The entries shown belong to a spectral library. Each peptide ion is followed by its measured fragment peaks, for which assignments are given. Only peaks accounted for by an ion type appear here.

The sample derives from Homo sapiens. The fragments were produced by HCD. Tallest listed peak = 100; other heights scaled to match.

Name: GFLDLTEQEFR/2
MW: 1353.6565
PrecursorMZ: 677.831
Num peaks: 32
101.071 6 imm Q
102.055 5 imm E
120.080 80 imm F
158.092 6 y1-17
175.118 29 y1
177.102 100 a2
187.143 5 int. LT-28
197.129 7 int. LT-18
201.123 16 int. LD-28
205.097 66 b2
215.138 5 int. LT
229.118 24 int. LD
305.160 5 y2-17
318.181 15 b3
322.186 35 y2
376.186 5 int. FLD
405.210 4 a4
433.207 14 b4
451.228 8 y3
579.288 25 y4
690.318 5 y5-18
691.305 4 y5-17
708.328 39 y5
792.354 6 y6-17
809.373 88 y6
905.436 4 y7-17
922.459 50 y7
1019.471 6 y8-18
1020.465 6 y8-17
1037.487 77 y8
1132.564 2 y9-18
1150.565 22 y9
Reliability: 99%